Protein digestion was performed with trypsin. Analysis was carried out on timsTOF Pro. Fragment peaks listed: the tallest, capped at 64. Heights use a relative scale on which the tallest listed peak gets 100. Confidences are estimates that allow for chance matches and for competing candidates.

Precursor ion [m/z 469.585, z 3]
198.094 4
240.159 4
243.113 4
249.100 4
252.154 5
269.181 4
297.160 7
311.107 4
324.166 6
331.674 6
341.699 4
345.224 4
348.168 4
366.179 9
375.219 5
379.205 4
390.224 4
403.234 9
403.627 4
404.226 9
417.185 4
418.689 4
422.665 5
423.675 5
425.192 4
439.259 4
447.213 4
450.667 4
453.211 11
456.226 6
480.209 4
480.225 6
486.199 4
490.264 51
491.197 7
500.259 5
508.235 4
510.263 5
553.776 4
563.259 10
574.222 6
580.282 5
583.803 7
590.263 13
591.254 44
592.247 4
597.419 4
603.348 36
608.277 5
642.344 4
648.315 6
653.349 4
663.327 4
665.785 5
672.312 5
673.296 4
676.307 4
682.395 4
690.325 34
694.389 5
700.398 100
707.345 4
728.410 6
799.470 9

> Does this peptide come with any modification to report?
Nope.

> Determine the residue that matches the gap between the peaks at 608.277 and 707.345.
The difference is 99.068, which corresponds to valine (V), residue mass 99.068.

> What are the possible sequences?
QNVEHVPLSLDR, 0.99

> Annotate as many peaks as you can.
403.234 (y3 +LDR), 490.264 (y4 +S), 603.348 (y5 +L), 700.398 (y6 +P), 799.470 (y7 +V), 243.113 (b2 +QN), 608.277 (b5 +VEH), 707.345 (b6 +V), 682.395 (y6-H2O), 341.699 (y6-H2O^2), 324.166 (b3-H2O), 453.211 (b4-H2O), 590.263 (b5-H2O), 591.254 (b5-NH3), 690.325 (b6-NH3), 580.282 (a5), 348.168 (int(VEH-H2O)), 366.179 (int(VEH)), 480.225 (int(NVEH))

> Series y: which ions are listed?
y3, y4, y5, y6 and y7.